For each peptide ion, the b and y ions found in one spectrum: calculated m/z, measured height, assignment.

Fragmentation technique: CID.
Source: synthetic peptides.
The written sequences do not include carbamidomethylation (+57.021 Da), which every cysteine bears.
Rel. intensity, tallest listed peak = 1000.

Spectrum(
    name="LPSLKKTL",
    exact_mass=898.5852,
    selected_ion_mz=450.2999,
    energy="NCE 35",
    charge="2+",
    m_z=[393.76,384.75,345.23,689.46,667.45,786.51,211.14,233.15,489.34,361.24,539.36,602.42,298.18,334.23,411.26,768.50],
    I=[1000,310,180,180,90,90,50,40,40,30,30,30,20,20,20,20],
    ion=["y(7)(2+)","b(7)(2+)","y(6)(2+)","y(6)","b(6)","y(7)","b(2)","y(2)","y(4)","y(3)","b(5)","y(5)","b(3)","b(6)(2+)","b(4)","b(7)"]
)

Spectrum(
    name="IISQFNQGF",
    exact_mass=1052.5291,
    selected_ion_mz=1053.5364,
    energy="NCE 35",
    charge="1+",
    m_z=[827.37,831.44,888.46,612.28,589.33,703.38,740.34,465.21,442.27,351.17,940.45],
    I=[1000,990,490,380,340,330,290,120,60,30,30],
    ion=["y(7)","b(7)","b(8)","y(5)","b(5)","b(6)","y(6)","y(4)","b(4)","y(3)","y(8)"]
)

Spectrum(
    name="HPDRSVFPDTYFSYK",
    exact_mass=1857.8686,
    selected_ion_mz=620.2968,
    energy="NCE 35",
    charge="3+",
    m_z=[861.41,510.74,420.21,812.89,1020.47,526.25,808.39,839.42,856.89,584.27,755.37,775.36,576.78,658.31,692.35,235.12,707.34,731.84,923.41,310.18,346.68,544.28],
    I=[1000,110,80,70,70,60,60,60,50,40,40,40,30,30,30,20,20,20,20,10,10,10],
    ion=["y(14)(2+)","y(8)(2+)","b(7)(2+)","y(13)(2+)","y(8)","b(9)(2+)","y(6)","b(7)","b(14)(2+)","y(9)(2+)","y(12)(2+)","b(13)(2+)","b(10)(2+)","b(11)(2+)","b(6)","b(2)","y(5)","b(12)(2+)","y(7)","y(2)","b(6)(2+)","y(4)"]
)

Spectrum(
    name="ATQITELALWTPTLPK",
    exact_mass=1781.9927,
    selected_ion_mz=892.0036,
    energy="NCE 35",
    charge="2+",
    m_z=[656.40,1127.61,555.35,1228.66,1539.84,842.48,941.53,955.56,828.45,1026.60,757.41,856.49,1139.68,1426.76,357.25,644.33,741.93,1268.72,1369.77,458.30,685.39,1636.89,414.23],
    I=[1000,930,830,830,800,650,430,270,250,140,80,80,70,70,60,30,30,30,30,20,20,20,10],
    ion=["y(6)","b(10)","y(5)","b(11)","b(14)","y(7)","b(9)","y(8)","b(8)","y(9)","b(7)","y(15)(2+)","y(10)","b(13)","y(3)","b(6)","y(13)(2+)","y(11)","y(12)","y(4)","y(12)(2+)","b(15)","b(4)"]
)

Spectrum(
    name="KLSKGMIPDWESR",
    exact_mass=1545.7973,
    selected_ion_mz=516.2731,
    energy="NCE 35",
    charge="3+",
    m_z=[395.18,789.35,709.86,758.46,577.27,653.32,379.73,643.33,262.15,692.30,485.77,578.81,391.19,451.72,428.26,645.38,242.19,457.31,609.80,902.44,329.22,1090.50],
    I=[1000,530,430,310,180,170,150,150,140,100,90,70,50,50,40,30,20,20,20,20,10,10],
    ion=["y(6)(2+)","y(6)","y(12)(2+)","b(7)","y(4)","y(11)(2+)","b(7)(2+)","b(11)(2+)","y(2)","y(5)","b(9)(2+)","b(10)(2+)","y(3)","y(7)(2+)","b(8)(2+)","b(6)","b(2)","b(4)","y(10)(2+)","y(7)","b(3)","y(9)"]
)

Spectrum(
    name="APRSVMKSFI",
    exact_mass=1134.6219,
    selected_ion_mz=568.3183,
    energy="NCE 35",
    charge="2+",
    m_z=[502.77,511.30,494.30,770.43,429.24,406.22,642.34,532.80,484.27,857.47,385.72,279.17,366.20,1004.53,412.23,325.20,362.71,625.34,811.44,313.17,724.41],
    I=[1000,830,310,300,220,190,190,100,90,90,80,70,40,40,30,20,20,20,20,10,10],
    ion=["b(9)(2+)","b(5)","y(4)","b(7)","b(8)(2+)","y(7)(2+)","b(6)","y(9)(2+)","y(8)(2+)","b(8)","b(7)(2+)","y(2)","y(3)","b(9)","b(4)","b(3)","y(6)(2+)","y(5)","y(7)","y(5)(2+)","y(6)"]
)

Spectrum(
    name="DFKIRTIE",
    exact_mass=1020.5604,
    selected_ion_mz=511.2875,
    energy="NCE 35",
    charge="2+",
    m_z=[453.77,380.24,631.38,759.47,437.76,518.29,504.28,263.10,660.38,874.51,362.19,761.43,391.20],
    I=[1000,380,350,130,110,100,40,30,30,30,20,20,10],
    ion=["y(7)(2+)","y(6)(2+)","y(5)","y(6)","b(7)(2+)","y(4)","b(4)","b(2)","b(5)","b(7)","y(3)","b(6)","b(3)"]
)

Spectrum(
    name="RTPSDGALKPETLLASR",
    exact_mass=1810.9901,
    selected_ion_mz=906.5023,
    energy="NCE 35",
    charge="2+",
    m_z=[1255.74,557.27,886.50,660.40,926.51,1152.60,559.36,798.41,777.93,1554.85,775.93,1014.59,1198.72,1637.89,333.19,442.24,685.33,729.40,819.45,828.45,1127.68,1655.90,628.37],
    I=[1000,740,120,100,80,60,50,50,40,40,30,30,30,30,20,20,20,20,20,20,20,20,10],
    ion=["y(12)","b(5)","y(8)","y(6)","b(9)","b(11)","y(5)","b(8)","y(15)(2+)","y(15)","b(15)(2+)","y(9)","y(11)","b(16)","y(3)","b(4)","b(7)","y(14)(2+)","b(16)(2+)","y(16)(2+)","y(10)","y(16)","y(12)(2+)"]
)

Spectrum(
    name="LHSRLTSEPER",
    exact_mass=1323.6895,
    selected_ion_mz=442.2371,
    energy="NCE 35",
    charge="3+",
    m_z=[537.78,251.15,606.31,401.21,530.26,398.23,462.75,175.12,354.71,575.80,617.29,607.37,304.16,494.28,169.59,511.27],
    I=[1000,230,160,120,110,90,80,40,40,40,40,30,20,20,10,10],
    ion=["y(9)(2+)","b(2)","y(10)(2+)","y(3)","y(4)","b(7)(2+)","b(8)(2+)","y(1)","b(6)(2+)","b(10)(2+)","y(5)","b(5)","y(2)","b(4)","b(3)(2+)","b(9)(2+)"]
)